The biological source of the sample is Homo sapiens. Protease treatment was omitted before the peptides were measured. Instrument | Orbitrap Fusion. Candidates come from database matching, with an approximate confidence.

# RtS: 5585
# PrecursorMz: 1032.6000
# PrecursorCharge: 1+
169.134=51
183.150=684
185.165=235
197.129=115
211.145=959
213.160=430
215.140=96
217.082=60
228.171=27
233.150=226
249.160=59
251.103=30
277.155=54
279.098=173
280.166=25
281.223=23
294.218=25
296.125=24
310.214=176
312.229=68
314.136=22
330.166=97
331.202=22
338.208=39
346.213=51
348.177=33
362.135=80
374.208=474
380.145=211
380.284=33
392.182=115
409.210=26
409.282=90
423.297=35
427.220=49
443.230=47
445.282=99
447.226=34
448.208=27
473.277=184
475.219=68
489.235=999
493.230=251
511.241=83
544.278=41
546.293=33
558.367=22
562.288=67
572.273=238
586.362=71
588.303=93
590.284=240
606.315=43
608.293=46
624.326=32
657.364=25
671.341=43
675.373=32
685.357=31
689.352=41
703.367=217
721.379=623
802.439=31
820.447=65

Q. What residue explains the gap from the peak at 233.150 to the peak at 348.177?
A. The match is aspartate (D): gap 115.027, residue mass 115.027.

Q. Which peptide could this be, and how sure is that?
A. VIVPLYDTL (0.99)

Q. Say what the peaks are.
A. 185.165 is a2, 213.160 is b2, 215.140 is y2-H2O, 233.150 is y2, 310.214 is int. IVP, 312.229 is b3, 330.166 is y3-H2O, 348.177 is y3, 362.135 is int. YDT-H2O, 374.208 is int. PLY, 380.145 is int. YDT, 392.182 is int. LYD, 409.282 is b4, 423.297 is int. IVPL, 473.277 is int. VPLY, 489.235 is int. PLYD, 493.230 is y4-H2O, 511.241 is y4, 590.284 is int. PLYDT, 606.315 is y5-H2O, 624.326 is y5, 703.367 is y6-H2O, 721.379 is y6, 802.439 is y7-H2O, 820.447 is y7

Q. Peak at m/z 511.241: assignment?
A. The peak at m/z 511.241 comes from y4, that is, the last 4 residues (YDTL), charge 1+.

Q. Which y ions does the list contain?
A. y2, y3, y4, y5, y6 and y7.

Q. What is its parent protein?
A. Long-chain-fatty-acid--CoA ligase 1 (ACSL1, P33121), residues 173 to 181.